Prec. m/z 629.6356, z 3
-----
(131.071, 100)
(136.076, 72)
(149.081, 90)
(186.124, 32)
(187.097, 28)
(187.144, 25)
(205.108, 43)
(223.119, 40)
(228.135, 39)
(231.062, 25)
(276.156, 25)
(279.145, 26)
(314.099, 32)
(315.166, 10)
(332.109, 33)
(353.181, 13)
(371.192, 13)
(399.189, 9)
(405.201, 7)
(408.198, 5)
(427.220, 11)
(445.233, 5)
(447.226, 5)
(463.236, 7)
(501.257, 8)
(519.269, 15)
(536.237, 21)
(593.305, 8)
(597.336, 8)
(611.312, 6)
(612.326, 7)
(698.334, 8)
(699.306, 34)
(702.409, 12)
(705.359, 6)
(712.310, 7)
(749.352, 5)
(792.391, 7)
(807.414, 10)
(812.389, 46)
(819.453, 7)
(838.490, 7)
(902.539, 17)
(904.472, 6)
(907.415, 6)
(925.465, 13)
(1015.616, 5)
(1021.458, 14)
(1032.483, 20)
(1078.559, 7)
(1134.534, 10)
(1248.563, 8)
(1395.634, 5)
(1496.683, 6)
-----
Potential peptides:
#1 LNYTFNLNDSWKDEK 99%
Mods: none
Molecular formula: C85H123N21O28
Bonds covered: 11 of 14
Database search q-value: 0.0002
Neutral mass: 1885.885 Da
Peak assignments:
imm. Y: 136.076
b2: 228.135
y2: 276.156
y4: 519.269
y8: 1021.458
y5²⁺: 353.181
y9: 1134.534
y11²⁺: 698.334
y10: 1248.563
y6: 792.391
y7: 907.415
y12: 1496.683
y5: 705.359
y11: 1395.634
Looks chimeric with: DDTILYMEEK (2+, m/z 628.79): b2 231.062, b3 332.109, y4 536.237, y5 699.306, y6 812.389, y7 925.465

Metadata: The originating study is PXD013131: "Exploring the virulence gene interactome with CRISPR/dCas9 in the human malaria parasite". Taxon: Plasmodium falciparum 3D7. Sample conditions: strain: 3D7. Digestion was done with trypsin. The peptide ions were fragmented by HCD; the mass spectrometer was Q Exactive HF-X.